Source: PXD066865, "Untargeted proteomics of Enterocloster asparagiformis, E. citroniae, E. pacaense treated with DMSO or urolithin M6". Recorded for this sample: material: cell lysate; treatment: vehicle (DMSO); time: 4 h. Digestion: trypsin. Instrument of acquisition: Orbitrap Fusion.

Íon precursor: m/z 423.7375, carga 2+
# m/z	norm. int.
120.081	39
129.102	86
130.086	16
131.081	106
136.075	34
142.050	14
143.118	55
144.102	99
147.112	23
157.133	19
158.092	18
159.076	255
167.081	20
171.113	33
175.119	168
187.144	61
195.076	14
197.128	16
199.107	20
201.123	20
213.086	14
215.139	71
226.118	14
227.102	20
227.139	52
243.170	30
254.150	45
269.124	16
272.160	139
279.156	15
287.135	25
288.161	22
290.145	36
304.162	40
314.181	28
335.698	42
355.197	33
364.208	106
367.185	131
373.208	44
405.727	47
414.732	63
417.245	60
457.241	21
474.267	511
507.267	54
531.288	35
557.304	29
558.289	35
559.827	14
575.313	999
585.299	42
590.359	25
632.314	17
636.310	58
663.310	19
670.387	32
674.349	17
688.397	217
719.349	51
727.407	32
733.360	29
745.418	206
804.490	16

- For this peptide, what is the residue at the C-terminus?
  Arginine, symbol R.

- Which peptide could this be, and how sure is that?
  {"TGLTGLER": 0.99}

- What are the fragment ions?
  175.119 (y1+), 304.162 (y2+), 417.245 (y3+), 474.267 (y4+), 575.313 (y5+), 288.161 (y5++), 688.397 (y6+), 745.418 (y7+), 159.076 (b2+), 272.160 (b3+), 373.208 (b4+), 158.092 (y1-NH3+), 287.135 (y2-NH3+), 457.241 (y4-NH3+), 557.304 (y5-H2O+), 558.289 (y5-NH3+), 279.156 (y5-H2O++), 670.387 (y6-H2O+), 335.698 (y6-H2O++), 727.407 (y7-H2O+), 364.208 (y7-H2O++), 254.150 (b3-H2O+), 355.197 (b4-H2O+), 131.081 (a2+), 414.732 (prec-H2O++), 143.118 (internal-GL-CO), 171.113 (internal-GL), 187.144 (internal-LT-CO), 197.128 (internal-LT-H2O), 215.139 (internal-LT)

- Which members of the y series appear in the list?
  y1, y2, y3, y4, y5, y6 and y7.

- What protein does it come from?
  Acetolactate synthase small subunit (ilvN, A0A3E2VD63, Enterocloster citroniae), residues 151 to 158 (other genes whose proteins hold it: 2).

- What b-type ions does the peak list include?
  b2, b3 and b4.

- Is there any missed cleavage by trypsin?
  No missed sites.